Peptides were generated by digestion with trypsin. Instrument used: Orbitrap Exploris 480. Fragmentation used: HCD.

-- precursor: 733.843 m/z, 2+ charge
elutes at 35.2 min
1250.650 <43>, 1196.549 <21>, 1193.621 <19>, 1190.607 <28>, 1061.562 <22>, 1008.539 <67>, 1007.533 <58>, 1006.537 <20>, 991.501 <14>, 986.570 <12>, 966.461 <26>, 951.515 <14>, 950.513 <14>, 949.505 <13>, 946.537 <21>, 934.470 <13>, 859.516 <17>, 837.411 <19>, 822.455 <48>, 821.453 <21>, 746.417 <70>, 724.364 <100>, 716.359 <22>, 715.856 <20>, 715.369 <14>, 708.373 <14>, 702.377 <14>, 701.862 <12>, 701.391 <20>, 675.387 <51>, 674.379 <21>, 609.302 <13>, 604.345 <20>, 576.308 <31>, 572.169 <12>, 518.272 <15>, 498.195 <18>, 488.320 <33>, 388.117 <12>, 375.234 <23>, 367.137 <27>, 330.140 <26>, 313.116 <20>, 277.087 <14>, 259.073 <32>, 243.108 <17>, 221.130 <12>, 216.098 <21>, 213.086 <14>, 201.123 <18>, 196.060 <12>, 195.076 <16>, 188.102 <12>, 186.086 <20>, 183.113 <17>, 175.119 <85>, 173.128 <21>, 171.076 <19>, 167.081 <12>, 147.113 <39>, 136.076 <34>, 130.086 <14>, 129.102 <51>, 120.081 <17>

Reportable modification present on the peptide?
Yep: oxidation on M2.

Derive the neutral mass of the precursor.
1465.671 Da, i.e. (m/z − 1.00728) × 2.

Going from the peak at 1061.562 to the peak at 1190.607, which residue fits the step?
The difference is 129.045, which corresponds to glutamate (E), residue mass 129.043.

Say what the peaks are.
175.12 [y1 +R] | 576.31 [y5] | 675.39 [y6 +V] | 746.42 [y7 +A] | 859.52 [y8 +I] | 946.54 [y9 +S] | 1061.56 [y10 +D] | 1190.61 [y11 +E] | 277.09 [b2 +EM[Oxidation]] | 213.09 [b2-CH4SO] | 259.07 [b2-H2O] | 388.12 [b3-H2O]

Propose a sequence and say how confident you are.
EM[Oxidation]EDSIAVNLSSR
ID confidence: secure, 99%
Likely interfering peptide: QSGGQGQFADITVR, charge 2, m/z 732.37; its peaks: 216.10 [b2] | 330.14 [b4] | 375.23 [y3] | 488.32 [y4] | 821.45 [y7] | 1006.54 [y9]